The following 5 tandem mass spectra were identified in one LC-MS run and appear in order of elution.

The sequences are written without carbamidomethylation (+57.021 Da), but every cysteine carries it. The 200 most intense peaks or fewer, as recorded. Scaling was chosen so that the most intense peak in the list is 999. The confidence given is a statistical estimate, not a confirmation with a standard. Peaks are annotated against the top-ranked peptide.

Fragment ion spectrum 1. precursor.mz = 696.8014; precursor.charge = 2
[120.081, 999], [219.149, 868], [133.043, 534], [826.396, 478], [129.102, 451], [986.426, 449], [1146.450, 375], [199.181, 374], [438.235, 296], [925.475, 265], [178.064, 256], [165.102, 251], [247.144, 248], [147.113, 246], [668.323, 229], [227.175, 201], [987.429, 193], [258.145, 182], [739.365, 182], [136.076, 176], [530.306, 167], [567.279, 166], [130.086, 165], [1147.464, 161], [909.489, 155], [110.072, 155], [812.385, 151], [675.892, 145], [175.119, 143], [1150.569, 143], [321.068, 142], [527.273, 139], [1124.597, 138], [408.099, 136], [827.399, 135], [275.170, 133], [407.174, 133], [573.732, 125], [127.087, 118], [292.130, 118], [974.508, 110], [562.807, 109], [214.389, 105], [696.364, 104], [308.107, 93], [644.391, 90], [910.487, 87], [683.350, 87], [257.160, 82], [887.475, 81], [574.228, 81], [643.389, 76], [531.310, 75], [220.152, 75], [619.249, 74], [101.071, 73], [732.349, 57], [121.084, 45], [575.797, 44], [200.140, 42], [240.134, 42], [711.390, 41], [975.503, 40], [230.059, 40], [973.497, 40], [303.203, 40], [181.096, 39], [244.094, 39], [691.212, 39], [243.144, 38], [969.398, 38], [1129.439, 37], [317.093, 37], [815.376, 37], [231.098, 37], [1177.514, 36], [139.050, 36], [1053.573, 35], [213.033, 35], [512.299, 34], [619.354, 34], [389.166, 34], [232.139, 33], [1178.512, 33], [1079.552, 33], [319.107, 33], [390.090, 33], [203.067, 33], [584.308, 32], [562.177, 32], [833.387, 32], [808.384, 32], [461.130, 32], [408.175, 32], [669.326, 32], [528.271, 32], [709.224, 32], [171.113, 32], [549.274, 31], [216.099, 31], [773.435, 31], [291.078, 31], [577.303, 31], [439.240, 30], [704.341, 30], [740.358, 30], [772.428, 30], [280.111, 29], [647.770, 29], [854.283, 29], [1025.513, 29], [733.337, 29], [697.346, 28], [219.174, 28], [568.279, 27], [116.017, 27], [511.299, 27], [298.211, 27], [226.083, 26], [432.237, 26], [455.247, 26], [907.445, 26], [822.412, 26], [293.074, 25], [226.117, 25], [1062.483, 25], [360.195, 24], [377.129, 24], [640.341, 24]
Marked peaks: y1 147.113, y2 275.170, y3 438.235, y4 567.279, y5 668.323, y6 739.365, y7 826.396, y8 986.426, y9 1146.450, y9++ 573.732, b2 247.144, b3 407.174, y1-H2O 129.102, y1-NH3 130.086, y2-H2O 257.160, y2-NH3 258.145, y7-H2O 808.384, y8-NH3 969.398, y9-NH3 1129.439, b3-H2O 389.166, a2 219.149, int TE 231.098, int FC-CO 280.111, int YQ 292.130, int CC-CO 293.074, int FC 308.107, int CSA 319.107, int CC 321.068, int CCS-H2O 390.090, int CCS 408.099, immonium Q 101.071, immonium F 120.081, immonium C(cam) 133.043, immonium Y 136.076, immonium F iso1 121.084, a2 iso1 220.152, b3 iso1 408.175, y3 iso1 439.240, y4 iso1 568.279, y9++ iso1 574.228, y5 iso1 669.326, y7 iso1 827.399, y8 iso1 987.429, y9 iso1 1147.464
ID: VFCCSATEYQK (prob. 99%)

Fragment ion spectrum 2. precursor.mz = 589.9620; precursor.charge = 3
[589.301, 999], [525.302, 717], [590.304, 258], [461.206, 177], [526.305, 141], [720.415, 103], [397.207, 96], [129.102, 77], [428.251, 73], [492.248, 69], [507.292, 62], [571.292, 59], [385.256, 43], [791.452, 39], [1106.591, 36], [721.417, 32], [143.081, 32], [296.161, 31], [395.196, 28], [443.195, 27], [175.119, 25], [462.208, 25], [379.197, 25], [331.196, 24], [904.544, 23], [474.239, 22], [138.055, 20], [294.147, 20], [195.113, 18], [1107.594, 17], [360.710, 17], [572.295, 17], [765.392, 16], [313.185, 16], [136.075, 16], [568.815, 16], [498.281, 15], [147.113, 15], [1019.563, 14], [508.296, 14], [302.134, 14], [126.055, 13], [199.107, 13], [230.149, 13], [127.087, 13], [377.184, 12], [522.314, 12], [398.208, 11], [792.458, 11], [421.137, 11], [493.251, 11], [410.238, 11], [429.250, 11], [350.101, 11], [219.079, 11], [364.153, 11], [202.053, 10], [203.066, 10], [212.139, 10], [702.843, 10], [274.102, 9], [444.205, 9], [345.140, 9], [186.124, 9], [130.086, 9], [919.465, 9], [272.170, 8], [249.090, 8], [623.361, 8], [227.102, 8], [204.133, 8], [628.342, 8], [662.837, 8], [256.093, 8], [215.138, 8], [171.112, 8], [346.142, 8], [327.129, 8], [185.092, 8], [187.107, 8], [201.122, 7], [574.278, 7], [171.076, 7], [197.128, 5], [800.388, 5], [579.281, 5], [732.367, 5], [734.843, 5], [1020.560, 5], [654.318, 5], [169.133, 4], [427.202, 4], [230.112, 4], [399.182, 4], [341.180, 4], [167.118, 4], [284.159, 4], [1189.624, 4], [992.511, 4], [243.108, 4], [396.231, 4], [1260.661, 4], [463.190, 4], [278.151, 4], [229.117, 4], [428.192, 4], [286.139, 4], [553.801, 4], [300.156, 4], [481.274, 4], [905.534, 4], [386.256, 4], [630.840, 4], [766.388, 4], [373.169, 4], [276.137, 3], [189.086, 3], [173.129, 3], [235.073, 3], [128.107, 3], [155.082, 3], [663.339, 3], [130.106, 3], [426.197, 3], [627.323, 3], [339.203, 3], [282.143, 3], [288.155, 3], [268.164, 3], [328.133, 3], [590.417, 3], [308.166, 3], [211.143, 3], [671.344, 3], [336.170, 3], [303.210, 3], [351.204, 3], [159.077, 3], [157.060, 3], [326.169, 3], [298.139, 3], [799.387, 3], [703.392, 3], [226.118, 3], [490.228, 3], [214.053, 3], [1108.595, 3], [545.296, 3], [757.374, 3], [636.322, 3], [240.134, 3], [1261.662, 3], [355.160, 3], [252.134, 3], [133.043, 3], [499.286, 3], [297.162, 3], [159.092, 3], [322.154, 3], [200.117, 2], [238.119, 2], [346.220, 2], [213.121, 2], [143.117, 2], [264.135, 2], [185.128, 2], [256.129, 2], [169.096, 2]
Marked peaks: y1 175.119, y3 385.256, y4 522.314, y5 623.361, y6 720.415, y6++ 360.710, y7 791.452, y7++ 396.231, y8 904.544, y9 1019.563, y10 1106.591, y10++ 553.801, y11++ 627.323, y12++ 662.837, b2 143.081, b3 230.112, b4 345.140, b5 444.205, y6-NH3 703.392, y11-CH4SO 1189.624, y12-CH4SO 1260.661, y12-CH4SO++ 630.840, y12-NH3++ 654.318, b4-H2O 327.129, b5-H2O 426.197, b4-H2O iso1 328.133, y3 iso1 386.256, y12++ iso1 663.339, y6 iso1 721.417, y7 iso1 792.458, y9 iso1 1020.560, y10 iso1 1107.594, y10 iso2 1108.595, y12-CH4SO iso1 1261.662
ID: AASDVAM[+15.9949]SDLAPTHPIR (prob. 99%)

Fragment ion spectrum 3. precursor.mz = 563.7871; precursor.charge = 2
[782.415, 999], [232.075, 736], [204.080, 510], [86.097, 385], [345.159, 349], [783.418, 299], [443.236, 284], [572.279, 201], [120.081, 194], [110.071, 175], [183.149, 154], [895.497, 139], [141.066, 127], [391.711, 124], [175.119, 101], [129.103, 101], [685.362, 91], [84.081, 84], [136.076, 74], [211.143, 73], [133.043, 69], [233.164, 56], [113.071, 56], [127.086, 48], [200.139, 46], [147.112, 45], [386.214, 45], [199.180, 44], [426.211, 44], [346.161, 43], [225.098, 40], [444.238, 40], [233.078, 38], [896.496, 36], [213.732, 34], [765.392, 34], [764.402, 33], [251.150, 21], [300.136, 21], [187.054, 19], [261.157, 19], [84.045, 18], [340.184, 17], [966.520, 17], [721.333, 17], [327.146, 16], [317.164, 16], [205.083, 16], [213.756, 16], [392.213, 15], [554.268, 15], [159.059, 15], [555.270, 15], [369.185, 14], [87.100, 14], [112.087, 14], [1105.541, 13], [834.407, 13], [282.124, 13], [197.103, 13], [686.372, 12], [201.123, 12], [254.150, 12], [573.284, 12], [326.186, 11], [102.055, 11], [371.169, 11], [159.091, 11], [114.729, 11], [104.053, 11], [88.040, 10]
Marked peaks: y1 175.119, y4 386.214, y5 443.236, y6 572.279, y7 685.362, y8 782.415, y8++ 391.711, y9 895.497, b2 232.075, b3 345.159, y4-NH3 369.185, y5-NH3 426.211, y6-H2O 554.268, y8-H2O 764.402, y8-NH3 765.392, b3-H2O 327.146, a1 133.043, a2 204.080, a3 317.164, int LP-CO 183.149, int LP 211.143, int PIE 340.184, immonium E-H2O 84.045, immonium L/I 86.097, immonium E 102.055, immonium R-NH3 112.087, immonium L/I iso1 87.100, a2 iso1 205.083, b2 iso1 233.078, b3 iso1 346.161, y8++ iso1 392.213, y5 iso1 444.238, y6 iso1 573.284, y7 iso1 686.372, y8 iso1 783.418, y9 iso1 896.496
ID: CALPIEGPGGR (prob. 99%)

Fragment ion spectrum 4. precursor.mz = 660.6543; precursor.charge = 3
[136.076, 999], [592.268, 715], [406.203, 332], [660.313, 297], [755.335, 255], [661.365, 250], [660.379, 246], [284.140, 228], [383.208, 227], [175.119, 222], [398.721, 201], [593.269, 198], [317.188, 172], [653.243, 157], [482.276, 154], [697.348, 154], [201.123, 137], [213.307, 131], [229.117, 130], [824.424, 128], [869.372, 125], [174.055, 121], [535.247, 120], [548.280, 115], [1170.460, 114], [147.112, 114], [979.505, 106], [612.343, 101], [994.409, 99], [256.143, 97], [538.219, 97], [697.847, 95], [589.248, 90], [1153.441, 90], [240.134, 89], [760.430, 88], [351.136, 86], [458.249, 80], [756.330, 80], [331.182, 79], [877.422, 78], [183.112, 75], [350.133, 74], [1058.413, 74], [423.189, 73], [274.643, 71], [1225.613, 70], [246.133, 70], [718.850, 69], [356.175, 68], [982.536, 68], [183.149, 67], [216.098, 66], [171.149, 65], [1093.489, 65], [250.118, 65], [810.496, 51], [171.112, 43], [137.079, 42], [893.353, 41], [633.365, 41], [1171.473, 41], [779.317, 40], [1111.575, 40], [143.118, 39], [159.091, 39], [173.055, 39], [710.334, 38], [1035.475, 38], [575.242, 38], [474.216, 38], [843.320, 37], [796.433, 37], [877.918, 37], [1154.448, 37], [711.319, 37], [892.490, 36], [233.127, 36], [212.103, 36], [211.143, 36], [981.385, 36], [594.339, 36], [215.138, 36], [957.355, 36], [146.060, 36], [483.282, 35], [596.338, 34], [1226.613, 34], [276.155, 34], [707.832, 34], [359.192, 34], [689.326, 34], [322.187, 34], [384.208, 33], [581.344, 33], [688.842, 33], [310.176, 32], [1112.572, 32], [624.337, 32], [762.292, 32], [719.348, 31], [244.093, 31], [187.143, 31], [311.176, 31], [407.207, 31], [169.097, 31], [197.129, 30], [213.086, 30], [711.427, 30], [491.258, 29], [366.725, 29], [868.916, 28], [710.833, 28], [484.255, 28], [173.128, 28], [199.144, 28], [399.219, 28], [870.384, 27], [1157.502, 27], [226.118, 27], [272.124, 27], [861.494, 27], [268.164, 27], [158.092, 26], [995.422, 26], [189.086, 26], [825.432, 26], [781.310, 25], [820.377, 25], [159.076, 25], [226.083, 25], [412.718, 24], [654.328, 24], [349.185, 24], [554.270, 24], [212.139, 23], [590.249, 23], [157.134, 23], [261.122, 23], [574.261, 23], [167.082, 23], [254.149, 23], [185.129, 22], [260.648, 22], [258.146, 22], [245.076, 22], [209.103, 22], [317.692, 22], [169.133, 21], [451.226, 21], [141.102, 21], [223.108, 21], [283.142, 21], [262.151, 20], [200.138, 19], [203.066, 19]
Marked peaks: y1 175.119, y2 262.151, y3 349.185, y4 406.203, y5 535.247, y6 592.268, y7 755.335, y8 869.372, y11 1170.460, b5 612.343, b6 711.427, b7 810.496, b9 982.536, b10 1111.575, b11 1225.613, y1-NH3 158.092, y6-H2O 574.261, y6-NH3 575.242, y9-NH3 981.385, y11-NH3 1153.441, b2-H2O 212.139, b3-NH3 310.176, b5-H2O 594.339, int GEG-H2O 226.083, int GEG 244.093, int VGD 272.124, int YGE 350.133, int PWV 383.208, int PWVV 482.276, int TPWV 484.255, int PWVVV 581.344, immonium Y 136.076, immonium W 159.091, immonium Y iso1 137.079, int PWV iso1 384.208, y4 iso1 407.207, int PWVV iso1 483.282, y6 iso1 593.269, b10 iso1 1112.572, y11-NH3 iso1 1154.448, y11 iso1 1171.473, b11 iso1 1226.613
ID: KTPWVVVGDENYGEGSSR (prob. 99%)

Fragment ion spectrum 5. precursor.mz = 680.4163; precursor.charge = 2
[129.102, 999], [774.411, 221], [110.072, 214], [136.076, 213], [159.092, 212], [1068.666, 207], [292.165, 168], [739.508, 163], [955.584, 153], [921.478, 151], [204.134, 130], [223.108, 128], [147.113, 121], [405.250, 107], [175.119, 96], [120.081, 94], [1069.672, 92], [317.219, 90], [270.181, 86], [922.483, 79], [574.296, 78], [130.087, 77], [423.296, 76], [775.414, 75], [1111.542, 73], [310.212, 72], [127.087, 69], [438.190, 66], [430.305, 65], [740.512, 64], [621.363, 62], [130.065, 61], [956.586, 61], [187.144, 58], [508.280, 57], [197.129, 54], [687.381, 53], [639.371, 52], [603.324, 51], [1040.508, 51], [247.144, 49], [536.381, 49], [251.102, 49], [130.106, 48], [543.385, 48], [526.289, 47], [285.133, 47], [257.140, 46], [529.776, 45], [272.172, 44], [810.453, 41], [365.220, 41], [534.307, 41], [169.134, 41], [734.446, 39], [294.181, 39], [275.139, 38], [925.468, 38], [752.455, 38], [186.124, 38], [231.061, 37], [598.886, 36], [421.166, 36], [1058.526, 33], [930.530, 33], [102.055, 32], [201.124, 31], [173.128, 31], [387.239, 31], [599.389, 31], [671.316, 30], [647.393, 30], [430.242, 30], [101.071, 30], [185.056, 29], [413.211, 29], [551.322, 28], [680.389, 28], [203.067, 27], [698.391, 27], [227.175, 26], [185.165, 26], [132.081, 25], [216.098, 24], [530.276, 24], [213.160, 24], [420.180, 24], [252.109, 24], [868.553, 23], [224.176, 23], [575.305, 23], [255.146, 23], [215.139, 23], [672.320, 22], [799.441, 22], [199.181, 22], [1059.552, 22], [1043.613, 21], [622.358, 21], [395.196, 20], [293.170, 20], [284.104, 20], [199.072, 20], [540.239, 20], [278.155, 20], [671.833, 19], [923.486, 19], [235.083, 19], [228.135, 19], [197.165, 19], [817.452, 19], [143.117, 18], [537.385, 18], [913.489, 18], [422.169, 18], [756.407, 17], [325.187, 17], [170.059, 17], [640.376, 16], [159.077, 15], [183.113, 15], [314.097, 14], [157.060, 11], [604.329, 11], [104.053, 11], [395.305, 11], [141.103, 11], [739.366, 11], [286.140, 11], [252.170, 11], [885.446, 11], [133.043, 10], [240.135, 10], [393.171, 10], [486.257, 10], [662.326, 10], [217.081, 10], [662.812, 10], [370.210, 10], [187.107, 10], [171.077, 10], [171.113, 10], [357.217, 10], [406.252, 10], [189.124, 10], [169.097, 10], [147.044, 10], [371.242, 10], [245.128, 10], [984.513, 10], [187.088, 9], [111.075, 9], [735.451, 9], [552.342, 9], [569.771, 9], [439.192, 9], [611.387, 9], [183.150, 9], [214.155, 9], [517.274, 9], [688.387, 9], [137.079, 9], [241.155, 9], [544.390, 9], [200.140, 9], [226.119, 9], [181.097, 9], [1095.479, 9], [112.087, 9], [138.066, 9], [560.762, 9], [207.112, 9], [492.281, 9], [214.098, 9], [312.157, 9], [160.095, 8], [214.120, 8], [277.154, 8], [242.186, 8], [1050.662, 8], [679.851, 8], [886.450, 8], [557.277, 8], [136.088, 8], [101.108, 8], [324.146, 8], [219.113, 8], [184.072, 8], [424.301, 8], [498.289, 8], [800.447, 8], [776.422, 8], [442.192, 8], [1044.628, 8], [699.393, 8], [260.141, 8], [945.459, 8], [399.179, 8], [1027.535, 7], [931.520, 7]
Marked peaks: y1 147.113, y2 204.134, y3 317.219, y4 430.305, y5 543.385, y7 739.508, y8 868.553, y9 955.584, y10 1068.666, y11++ 598.886, b2 292.165, b3 405.250, b4 492.281, b7 817.452, b8 930.530, b9 1043.613, y1-H2O 129.102, y1-NH3 130.087, y2-H2O 186.124, y2-NH3 187.107, y10-H2O 1050.662, b2-NH3 275.139, b3-H2O 387.239, b7-H2O 799.441, int PVL 310.212, int PVLL 423.296, int PVLLL 536.381, immonium K 101.108, immonium E 102.055, immonium Y 136.076, y1-H2O iso1 130.106, immonium Y iso1 137.079, b2 iso1 293.170, b3 iso1 406.252, int PVLL iso1 424.301, int PVLLL iso1 537.385, y5 iso1 544.390, y11++ iso1 599.389, y7 iso1 740.512, b7-H2O iso1 800.447, y9 iso1 956.586, y10 iso1 1069.672
ID: YKLSEPVLLLGK (prob. 99%)
Protein: Small ribosomal subunit protein uS9 (DPMN_006283, A0A9D4MRP1); Location: 49-60
Another precursor seems to contribute: SYADDYLYVPR/2 at m/z 681.33, with y1 175.119, b2 251.102, y2 272.172, y3 371.242, y4 534.307, y6 810.453, y8 1040.508, y9 1111.542

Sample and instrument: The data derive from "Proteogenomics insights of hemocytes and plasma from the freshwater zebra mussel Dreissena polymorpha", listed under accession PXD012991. The specimen is from Dreissena polymorpha. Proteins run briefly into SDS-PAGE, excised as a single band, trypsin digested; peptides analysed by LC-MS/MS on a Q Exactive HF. Digestion was done with trypsin.